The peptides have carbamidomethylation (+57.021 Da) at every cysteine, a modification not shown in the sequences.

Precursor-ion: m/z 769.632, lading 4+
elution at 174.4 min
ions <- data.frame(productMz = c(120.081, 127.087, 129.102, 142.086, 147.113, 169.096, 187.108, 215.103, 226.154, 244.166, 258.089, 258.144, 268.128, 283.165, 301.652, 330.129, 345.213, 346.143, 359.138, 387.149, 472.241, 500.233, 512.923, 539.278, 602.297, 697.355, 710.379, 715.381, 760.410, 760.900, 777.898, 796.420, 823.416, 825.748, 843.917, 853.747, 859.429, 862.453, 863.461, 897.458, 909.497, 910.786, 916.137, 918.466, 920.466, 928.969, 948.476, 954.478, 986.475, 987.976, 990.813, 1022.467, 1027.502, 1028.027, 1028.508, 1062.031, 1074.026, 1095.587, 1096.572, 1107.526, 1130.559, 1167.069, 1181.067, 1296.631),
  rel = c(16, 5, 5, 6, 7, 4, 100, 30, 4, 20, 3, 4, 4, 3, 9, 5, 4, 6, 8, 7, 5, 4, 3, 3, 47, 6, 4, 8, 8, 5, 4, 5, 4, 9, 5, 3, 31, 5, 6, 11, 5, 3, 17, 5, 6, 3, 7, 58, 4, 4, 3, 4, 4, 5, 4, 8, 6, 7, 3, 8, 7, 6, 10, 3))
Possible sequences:
- DVDGLTSINAGRLARGDLNDCFIPCTPK 0.90
Mods: only the fixed ones
Molecular formula: C129H211N39O44S2
Monoisotopic mass: 3074.4914 Da
Intensity explained: 71%
Cleavages seen: 13 of 27
Labelled peaks:
120.081 → Imm-F
129.102 → y1-H2O
147.113 → y1
187.108 → a2
215.103 → b2
226.154 → y2-H2O
244.166 → y2
258.089 → PC internal
301.652 → y5^2+
330.129 → b3
345.213 → y3
359.138 → PCT internal
387.149 → b4
472.241 → a5
500.233 → b5
602.297 → y5
697.355 → y18^3+
715.381 → y6
825.748 → y22^3+
859.429 → y23^3+
862.453 → y7
916.137 → y25^3+
954.478 → y26^3+
986.475 → b10
1022.467 → y8
1027.502 → b20^2+
1107.526 → b21^2+
1181.067 → b22^2+

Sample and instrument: In terms of species, the sample is from Homo sapiens. Recorded for this sample: material: colorectal tissue, microdissected cells (FFPE); clinical group: adenoma. Fragmentation = HCD.